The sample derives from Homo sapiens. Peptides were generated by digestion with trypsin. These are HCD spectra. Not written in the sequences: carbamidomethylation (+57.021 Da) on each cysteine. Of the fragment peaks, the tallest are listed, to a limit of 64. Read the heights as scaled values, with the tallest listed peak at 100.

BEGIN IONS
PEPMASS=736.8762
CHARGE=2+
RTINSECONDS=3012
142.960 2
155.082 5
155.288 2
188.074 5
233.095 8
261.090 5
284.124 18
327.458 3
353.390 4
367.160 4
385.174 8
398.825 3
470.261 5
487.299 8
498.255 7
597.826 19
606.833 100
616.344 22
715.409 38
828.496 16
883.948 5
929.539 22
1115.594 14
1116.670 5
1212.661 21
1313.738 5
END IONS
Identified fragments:
606.833: y11²⁺
715.409: y6
929.539: y8
616.344: y5
1212.661: y11
597.826: y11-H2O²⁺
284.124: internal-EPG
828.496: y7
1115.594: y10
487.299: y4
233.095: a2
385.174: internal-PGET
498.255: internal-PGETI
261.090: b2
155.082: internal-PG
Top candidate: MEPGETIVEALQR
Confidence: secure, 99%
Precursor mass error: +2.6 ppm
Organism: Homo sapiens
Observed mass: 1471.738 Da
Order not fixed by the main ion series: M1-E2, G4-E5, A10-R13